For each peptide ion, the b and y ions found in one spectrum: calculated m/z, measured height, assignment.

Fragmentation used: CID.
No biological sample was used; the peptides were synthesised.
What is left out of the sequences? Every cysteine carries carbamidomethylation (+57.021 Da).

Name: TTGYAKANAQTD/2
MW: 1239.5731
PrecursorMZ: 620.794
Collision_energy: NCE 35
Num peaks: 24
203.1026 90 b_2
235.0925 400 y_2
260.1241 10 b_3
363.1510 100 y_3
374.1852 10 y_7++
404.2034 10 b_8++
423.1874 140 b_4
434.1881 90 y_4
439.7220 20 b_9++
491.2354 50 y_9++
494.2245 210 b_5
503.7513 250 b_10++
519.7462 200 y_10++
548.2311 90 y_5
554.2751 979 b_11++
570.2700 70 y_11++
693.3566 120 b_7
747.3632 300 y_7
807.3995 280 b_8
818.4003 430 y_8
878.4366 290 b_9
981.4636 60 y_9
1006.4952 999 b_10
1038.4851 509 y_10

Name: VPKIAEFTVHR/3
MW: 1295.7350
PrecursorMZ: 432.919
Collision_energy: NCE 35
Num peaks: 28
156.5926 30 y_2++
175.1190 75 y_1
197.1284 75 b_2
206.1268 45 y_3++
256.6506 119 y_4++
312.1779 298 y_2
319.6972 30 b_6++
325.2234 30 b_3
330.1848 433 y_5++
393.2314 75 b_7++
394.7061 433 y_6++
411.2463 403 y_3
438.3075 15 b_4
443.7553 45 b_8++
486.7667 134 y_8++
493.2895 30 b_9++
509.3446 30 b_5
512.2939 343 y_4
550.8142 403 y_9++
561.8190 60 b_10++
599.3406 999 y_10++
638.3872 209 b_6
659.3624 104 y_5
785.4556 75 b_7
788.4050 30 y_6
859.4421 30 y_7
886.5033 45 b_8
972.5261 30 y_8

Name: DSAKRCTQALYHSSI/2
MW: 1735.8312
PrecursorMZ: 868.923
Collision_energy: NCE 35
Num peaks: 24
395.7083 10 y_7++
443.2249 200 y_4
558.2994 30 b_5
566.2824 10 b_10++
606.2882 180 y_5
647.8141 30 b_11++
668.3273 30 y_11++
716.3435 999 b_12++
718.3301 20 b_6
719.3723 90 y_6
732.3748 40 y_12++
759.8596 649 b_13++
767.8934 30 y_13++
790.4094 110 y_7
803.3755 420 b_14++
811.4094 749 y_14++
819.3777 50 b_7
947.4363 130 b_8
1018.4734 150 b_9
1019.5156 50 y_9
1131.5575 549 b_10
1179.5463 80 y_10
1294.6208 609 b_11
1335.6473 40 y_11

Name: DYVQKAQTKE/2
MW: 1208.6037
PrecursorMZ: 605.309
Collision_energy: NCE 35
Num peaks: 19
276.1554 64 y_2
279.0975 516 b_2
378.1660 226 b_3
416.7298 354 y_7++
466.2640 483 y_8++
467.7351 64 b_8++
505.2617 370 y_4
506.2245 129 b_4
531.7825 677 b_9++
547.7957 999 y_9++
576.2988 97 y_5
634.3195 48 b_5
704.3937 806 y_6
705.3566 419 b_6
832.4523 532 y_7
833.4152 242 b_7
931.5208 161 y_8
934.4629 403 b_8
1062.5579 145 b_9